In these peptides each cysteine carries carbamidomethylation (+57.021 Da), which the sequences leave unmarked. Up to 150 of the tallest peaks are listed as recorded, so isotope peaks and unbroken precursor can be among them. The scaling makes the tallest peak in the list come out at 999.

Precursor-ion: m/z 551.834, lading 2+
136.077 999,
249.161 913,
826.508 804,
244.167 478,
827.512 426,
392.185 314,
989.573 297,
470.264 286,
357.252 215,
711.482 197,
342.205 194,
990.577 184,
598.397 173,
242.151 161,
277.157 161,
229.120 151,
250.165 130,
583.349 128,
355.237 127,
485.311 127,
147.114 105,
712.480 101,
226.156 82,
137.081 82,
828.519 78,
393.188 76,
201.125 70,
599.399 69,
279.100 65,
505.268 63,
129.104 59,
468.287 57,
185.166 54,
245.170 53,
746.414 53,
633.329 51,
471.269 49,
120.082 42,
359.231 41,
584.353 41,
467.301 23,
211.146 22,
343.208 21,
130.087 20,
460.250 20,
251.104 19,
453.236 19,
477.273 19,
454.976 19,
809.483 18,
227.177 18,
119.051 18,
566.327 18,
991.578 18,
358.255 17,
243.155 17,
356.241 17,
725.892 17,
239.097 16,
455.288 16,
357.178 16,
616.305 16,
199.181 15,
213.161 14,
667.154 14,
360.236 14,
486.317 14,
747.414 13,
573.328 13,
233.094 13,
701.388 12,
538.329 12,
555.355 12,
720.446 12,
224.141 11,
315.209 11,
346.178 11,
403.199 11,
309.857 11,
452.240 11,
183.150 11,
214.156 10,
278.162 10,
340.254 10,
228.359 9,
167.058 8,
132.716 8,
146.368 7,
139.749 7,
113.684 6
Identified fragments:
147.114: y1
244.167: y2
357.252: y3
485.311: y4
598.397: y5
711.482: y6
826.508: y7
989.573: y8
277.157: b2
392.185: b3
505.268: b4
746.414: b6
129.104: y1-H2O
130.087: y1-NH3
226.156: y2-H2O
467.301: y4-H2O
468.287: y4-NH3
809.483: y7-NH3
249.161: a2
477.273: a4
183.150: internal LP-CO
199.181: internal LL-CO
201.125: internal DL-CO
211.146: internal LP
214.156: internal LQ-CO
227.177: internal LL
229.120: internal DL
242.151: internal LQ
251.104: internal YD-CO
279.100: internal YD
342.205: internal DLL
355.237: internal LLQ
470.264: internal DLLQ
136.077: immonium Y
137.081: immonium Y iso1
243.155: internal LQ iso1
245.170: y2 iso1
250.165: a2 iso1
278.162: b2 iso1
343.208: internal DLL iso1
356.241: internal LLQ iso1
358.255: y3 iso1
393.188: b3 iso1
471.269: internal DLLQ iso1
486.317: y4 iso1
599.399: y5 iso1
712.480: y6 iso1
747.414: b6 iso1
827.512: y7 iso1
828.519: y7 iso2
990.577: y8 iso1
991.578: y8 iso2
Best match: LYDLLQLPK (almost certain)
PTMs: none | Molecular formula: C53H87N11O14 | Monoisotopic mass: 1101.6434 Da | Explained intensity: 91% | Bond coverage: 8 of 8 | Protein: Gamma-parvin (PARVG, Q9HBI0) | Position in protein: 6-14 | Neutral mass: 1101.653 Da | Order taken from the database: none

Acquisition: In terms of species, the sample is from Homo sapiens. How were the ions fragmented? By HCD.